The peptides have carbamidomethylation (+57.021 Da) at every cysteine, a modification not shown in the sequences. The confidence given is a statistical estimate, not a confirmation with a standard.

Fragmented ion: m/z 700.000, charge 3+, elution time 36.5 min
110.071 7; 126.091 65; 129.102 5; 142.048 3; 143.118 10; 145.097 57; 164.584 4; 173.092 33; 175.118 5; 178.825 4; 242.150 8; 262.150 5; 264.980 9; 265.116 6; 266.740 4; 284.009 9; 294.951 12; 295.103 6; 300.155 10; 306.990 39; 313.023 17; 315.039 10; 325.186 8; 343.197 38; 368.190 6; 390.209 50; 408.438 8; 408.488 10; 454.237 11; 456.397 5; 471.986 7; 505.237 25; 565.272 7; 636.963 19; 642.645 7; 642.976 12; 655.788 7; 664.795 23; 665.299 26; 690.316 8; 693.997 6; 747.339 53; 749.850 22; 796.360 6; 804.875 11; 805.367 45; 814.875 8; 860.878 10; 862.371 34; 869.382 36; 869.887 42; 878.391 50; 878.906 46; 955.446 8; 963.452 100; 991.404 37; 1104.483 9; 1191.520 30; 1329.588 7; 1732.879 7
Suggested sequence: TAK[Acetyl]EQGIHSLEDGGQDGASR [0.65] / [Acetyl]-TAKEQGIHSLEDGGQDGASR [0.30]
These differ only in where the modification sits.
From protein: Mitochondrial disaggregase (CLPB, Q9H078); Location: 205-224; Organism: Homo sapiens; Measured neutral mass: 2096.978 Da
Peak labels for the leading candidate: [(110.071, "imm. H"), (126.091, "imm. K(ac)-NH3"), (143.118, "imm. K(ac)"), (145.097, "a2"), (173.092, "b2"), (175.118, "y1"), (242.150, "AK[Acetyl] internal"), (262.150, "y2"), (300.155, "K[Acetyl]E internal"), (325.186, "b3-H2O"), (343.197, "b3"), (390.209, "y4"), (454.237, "b8²⁺"), (505.237, "y5"), (655.788, "y13-H2O²⁺"), (664.795, "y13²⁺"), (665.299, "y13²⁺ 13C"), (690.316, "y7"), (693.997, "precursor-H2O³⁺"), (747.339, "y8"), (749.850, "y15²⁺"), (804.875, "y16-H2O²⁺"), (805.367, "y16-NH3²⁺"), (862.371, "y9"), (869.382, "y17-H2O²⁺"), (869.887, "y17-NH3²⁺"), (878.391, "y17²⁺"), (963.452, "y18²⁺"), (991.404, "y10"), (1104.483, "y11"), (1191.520, "y12")]

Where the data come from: The origin of the sample is Homo sapiens. Enzyme used for proteolysis: trypsin. Ions fragmented via HCD.